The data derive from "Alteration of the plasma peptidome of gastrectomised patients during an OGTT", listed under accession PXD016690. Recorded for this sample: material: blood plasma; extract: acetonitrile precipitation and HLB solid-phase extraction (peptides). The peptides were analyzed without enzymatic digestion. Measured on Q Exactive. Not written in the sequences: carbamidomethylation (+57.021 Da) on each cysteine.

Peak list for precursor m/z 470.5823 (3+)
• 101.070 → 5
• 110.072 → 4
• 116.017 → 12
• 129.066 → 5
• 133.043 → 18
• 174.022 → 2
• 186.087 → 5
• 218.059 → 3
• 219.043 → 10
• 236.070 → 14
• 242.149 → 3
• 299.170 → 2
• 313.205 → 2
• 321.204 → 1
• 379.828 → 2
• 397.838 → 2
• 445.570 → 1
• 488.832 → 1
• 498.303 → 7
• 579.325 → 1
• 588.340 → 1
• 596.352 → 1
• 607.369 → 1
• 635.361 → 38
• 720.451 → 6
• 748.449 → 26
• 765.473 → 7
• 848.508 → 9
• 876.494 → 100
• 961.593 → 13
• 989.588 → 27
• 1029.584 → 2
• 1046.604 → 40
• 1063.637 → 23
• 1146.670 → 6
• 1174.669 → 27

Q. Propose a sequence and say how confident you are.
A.
#1 REIVHIQIGQCG | secure

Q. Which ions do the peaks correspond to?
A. 236.070 is y2; 498.303 is b4; 635.361 is b5; 748.449 is b6; 989.588 is b8; 1046.604 is b9; 1174.669 is b10; 218.059 is y2-H2O; 1029.584 is b9-NH3; 579.325 is b10-NH3^2; 607.369 is a5; 720.451 is a6; 961.593 is a8; 1146.670 is a10; 186.087 is internal-GQ; 242.149 is internal-IQ; 299.170 is internal-QIG; 101.070 is immonium Q; 110.072 is immonium H; 133.043 is immonium C(cam)

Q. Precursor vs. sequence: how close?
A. Taking 470.5821 as the calculated m/z, the error equals +0.4 ppm.